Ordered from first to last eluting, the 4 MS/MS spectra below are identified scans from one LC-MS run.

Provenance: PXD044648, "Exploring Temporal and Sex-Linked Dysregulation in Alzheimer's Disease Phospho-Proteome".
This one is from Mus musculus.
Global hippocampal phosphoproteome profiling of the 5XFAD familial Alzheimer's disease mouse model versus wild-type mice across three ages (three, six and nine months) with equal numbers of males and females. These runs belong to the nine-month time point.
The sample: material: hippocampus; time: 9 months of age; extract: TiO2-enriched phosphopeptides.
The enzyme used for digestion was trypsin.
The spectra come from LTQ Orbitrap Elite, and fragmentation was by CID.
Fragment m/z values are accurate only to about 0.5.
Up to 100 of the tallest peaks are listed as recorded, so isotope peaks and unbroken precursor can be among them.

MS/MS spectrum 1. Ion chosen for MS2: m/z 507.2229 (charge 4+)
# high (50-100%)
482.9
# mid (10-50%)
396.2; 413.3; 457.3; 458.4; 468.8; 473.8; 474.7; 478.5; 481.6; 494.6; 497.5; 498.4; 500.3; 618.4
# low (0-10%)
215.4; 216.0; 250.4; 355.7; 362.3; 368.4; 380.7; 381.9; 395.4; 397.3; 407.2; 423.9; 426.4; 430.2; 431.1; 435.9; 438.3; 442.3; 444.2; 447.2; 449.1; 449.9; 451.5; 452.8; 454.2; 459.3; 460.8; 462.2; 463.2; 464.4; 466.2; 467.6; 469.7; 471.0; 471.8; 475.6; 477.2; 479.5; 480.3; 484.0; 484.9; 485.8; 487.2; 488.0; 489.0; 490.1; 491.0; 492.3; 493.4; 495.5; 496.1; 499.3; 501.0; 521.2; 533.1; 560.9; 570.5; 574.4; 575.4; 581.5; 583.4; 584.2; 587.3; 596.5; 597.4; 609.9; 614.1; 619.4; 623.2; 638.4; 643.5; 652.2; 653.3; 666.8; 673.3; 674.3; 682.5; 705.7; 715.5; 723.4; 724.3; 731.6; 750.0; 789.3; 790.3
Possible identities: {"DAPRPDHPPHDGHS[Phospho]PASR": "strong, 95%"}
Calculated monoisotopic mass: 2024.8602 Da; Matched intensity: 30%; Organism: Mus musculus
Marked peaks:
* 482.9 = precursor-H3PO4++++
* 413.3 = y4-NH3+ or y11+++
* 497.5 = y13+++
* 618.4 = b11++
* 396.2 = y7++
* 430.2 = y4+
* 614.1 = y16+++
* 789.3 = b7+
* 790.3 = b7+ isotope
* 750.0 = b14-H3PO4++
* 652.2 = b6+
* 431.1 = y4+ isotope

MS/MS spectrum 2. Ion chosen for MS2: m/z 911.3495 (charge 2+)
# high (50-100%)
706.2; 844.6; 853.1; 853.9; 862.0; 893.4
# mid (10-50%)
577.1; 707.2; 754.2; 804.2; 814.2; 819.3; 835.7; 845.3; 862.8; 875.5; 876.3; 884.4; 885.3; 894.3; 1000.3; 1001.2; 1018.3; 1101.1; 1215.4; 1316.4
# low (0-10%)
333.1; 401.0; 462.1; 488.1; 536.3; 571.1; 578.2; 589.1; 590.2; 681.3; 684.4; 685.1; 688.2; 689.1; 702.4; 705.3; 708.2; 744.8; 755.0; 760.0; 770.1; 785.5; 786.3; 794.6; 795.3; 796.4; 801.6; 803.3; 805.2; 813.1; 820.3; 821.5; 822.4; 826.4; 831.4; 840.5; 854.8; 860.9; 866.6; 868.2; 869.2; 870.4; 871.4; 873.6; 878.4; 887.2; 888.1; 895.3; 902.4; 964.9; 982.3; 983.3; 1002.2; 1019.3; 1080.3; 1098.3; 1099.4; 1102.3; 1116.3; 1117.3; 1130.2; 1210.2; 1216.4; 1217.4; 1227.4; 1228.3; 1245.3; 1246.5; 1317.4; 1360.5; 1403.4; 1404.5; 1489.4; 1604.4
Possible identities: {"ESSDSTNTT[Phospho]IEDEDAK": "very strong, 98%"}
Calculated monoisotopic mass: 1820.6837 Da; Matched intensity: 39%; Organism: Mus musculus
Marked peaks:
* 706.2 = y6+
* 862.0 = precursor-H3PO4++
* 1000.3 = y8+
* 577.1 = y5+
* 707.2 = y6+ isotope
* 1001.2 = y8+ isotope
* 804.2 = b8-H2O+
* 819.3 = y7+
* 1018.3 = b10-H3PO4+
* 1215.4 = y10+
* 754.2 = y14-H3PO4++
* 1316.4 = y11+
* 803.3 = y14++
* 1216.4 = y10+ isotope
* 1403.4 = y12+
* 1317.4 = y11+ isotope
* 333.1 = y3+
* 488.1 = b5-H2O+
* 982.3 = y8-H2O+
* 578.2 = y5+ isotope
* 688.2 = y6-H2O+
* 1604.4 = b14+
* 462.1 = y4+
* 1116.3 = b10+
* 1098.3 = b10-H2O+
* 1245.3 = b11+
* 820.3 = y7+ isotope
* 589.1 = b6-H2O+
* 902.4 = y8-H3PO4+
* 1404.5 = y12+ isotope
* 401.0 = b4-H2O+
* 1019.3 = b10-H3PO4+ isotope
* 1360.5 = b12+
* 1489.4 = b13+
* 1228.3 = b11-NH3+
* 1227.4 = b11-H2O+

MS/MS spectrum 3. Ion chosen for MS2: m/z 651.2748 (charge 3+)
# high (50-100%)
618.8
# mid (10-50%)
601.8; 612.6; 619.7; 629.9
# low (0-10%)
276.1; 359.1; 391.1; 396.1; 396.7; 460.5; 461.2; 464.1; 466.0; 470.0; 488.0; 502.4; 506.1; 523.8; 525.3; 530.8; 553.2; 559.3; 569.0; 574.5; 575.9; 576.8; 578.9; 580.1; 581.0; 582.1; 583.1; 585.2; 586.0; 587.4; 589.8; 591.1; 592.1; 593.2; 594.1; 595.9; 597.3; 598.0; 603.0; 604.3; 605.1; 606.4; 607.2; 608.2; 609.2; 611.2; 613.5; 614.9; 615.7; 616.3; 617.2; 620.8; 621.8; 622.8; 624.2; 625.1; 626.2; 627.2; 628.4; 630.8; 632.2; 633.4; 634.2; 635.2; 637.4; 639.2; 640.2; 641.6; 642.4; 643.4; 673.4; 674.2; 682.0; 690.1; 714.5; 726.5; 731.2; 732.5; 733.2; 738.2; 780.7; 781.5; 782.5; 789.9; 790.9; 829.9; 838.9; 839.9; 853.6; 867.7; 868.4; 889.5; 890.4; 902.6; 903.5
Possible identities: {"M[Oxidation]KDTDS[Phospho]EEEIREAFR": "strong, 95%"}
Calculated monoisotopic mass: 1950.8030 Da; Matched intensity: 45%; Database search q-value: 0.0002
Marked peaks:
* 618.8 = precursor-H3PO4+++
* 624.2 = y10-H3PO4++
* 789.9 = y13-H3PO4++
* 838.9 = y13++
* 589.8 = y9++
* 781.5 = y12++
* 607.2 = b5+
* 673.4 = y10++
* 608.2 = b5+ isotope

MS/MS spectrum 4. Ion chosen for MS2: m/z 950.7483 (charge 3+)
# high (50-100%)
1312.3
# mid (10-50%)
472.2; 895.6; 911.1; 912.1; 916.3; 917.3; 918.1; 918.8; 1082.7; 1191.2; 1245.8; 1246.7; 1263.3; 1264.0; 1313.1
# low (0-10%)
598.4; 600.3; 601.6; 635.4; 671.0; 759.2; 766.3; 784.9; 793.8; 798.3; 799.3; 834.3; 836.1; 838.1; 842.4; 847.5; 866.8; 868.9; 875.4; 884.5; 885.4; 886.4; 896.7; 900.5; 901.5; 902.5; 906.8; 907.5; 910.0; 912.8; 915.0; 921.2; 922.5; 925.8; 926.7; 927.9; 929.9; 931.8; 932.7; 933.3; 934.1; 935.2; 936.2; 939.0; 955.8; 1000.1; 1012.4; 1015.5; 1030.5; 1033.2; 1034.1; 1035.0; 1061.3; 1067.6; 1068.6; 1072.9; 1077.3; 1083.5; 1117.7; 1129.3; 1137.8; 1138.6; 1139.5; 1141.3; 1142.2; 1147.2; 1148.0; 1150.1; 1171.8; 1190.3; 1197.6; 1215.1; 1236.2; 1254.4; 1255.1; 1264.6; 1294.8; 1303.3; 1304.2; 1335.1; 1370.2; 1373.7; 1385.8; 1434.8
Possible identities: {"NIDQSEFEGFS[Phospho]FVNS[Phospho]EFLKPEVK": "very strong, 98%"}
Calculated monoisotopic mass: 2849.2238 Da; Matched intensity: 37%; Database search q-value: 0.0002; Organism: Mus musculus
Marked peaks:
* 1312.3 = y21++
* 918.1 = precursor-H3PO4+++
* 1263.3 = y21-H3PO4++
* 895.6 = y15-H3PO4++
* 472.2 = y4+
* 1082.7 = y17++
* 916.3 = y14++
* 1245.8 = y20-H2O++
* 1190.3 = b19++ or y19++
* 1303.3 = b21++ or y21-H2O++
* 912.8 = y22+++
* 1141.3 = b19-H3PO4++
* 600.3 = y5+
* 834.3 = b7+